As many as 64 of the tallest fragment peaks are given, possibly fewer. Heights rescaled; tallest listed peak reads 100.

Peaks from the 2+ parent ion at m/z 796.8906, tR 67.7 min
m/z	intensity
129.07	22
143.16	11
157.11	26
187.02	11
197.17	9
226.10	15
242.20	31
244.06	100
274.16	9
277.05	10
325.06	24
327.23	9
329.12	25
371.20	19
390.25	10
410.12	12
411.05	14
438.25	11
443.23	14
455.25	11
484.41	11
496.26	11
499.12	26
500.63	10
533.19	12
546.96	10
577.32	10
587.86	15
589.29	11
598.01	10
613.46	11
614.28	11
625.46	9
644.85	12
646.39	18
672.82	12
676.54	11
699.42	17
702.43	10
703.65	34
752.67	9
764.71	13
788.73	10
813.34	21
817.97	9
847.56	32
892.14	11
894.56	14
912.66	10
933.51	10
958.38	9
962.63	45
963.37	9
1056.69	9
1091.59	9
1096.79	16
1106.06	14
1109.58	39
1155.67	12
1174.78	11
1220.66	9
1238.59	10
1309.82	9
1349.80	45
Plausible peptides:
1. AIGLEM(ox)DGSGFGLGPR [99%]
Theoretical neutral mass: 1591.7664 Da
Share of listed intensity explained: 33%
Backbone bonds with an ion: 9 of 15
Precursor neutral mass: 1591.767 Da
Residues the ladder does not order: A1-G3, G8-S9, G12-L13, G14-R16
Identified fragments: a2 or y1-H2O (157.11), b3 (242.20), a4 (327.23), y3 (329.12), b5 (484.41), y5 (499.12), b6-H2O (613.46), y6 (646.39), y13²⁺ (676.54), y7 (703.65), y9 (847.56), y10 (962.63), y11-H2O (1091.59), y11 (1109.58), y12-H2O (1220.66), y12 (1238.59)

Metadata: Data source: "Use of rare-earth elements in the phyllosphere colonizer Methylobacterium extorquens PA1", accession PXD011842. Taxonomy: Methylorubrum extorquens PA1. The sample: strain: PA1; material: bacterial cells. Digestion enzyme: trypsin. These are HCD spectra acquired on Orbitrap Fusion. Fragment tolerance: 0.5 m/z.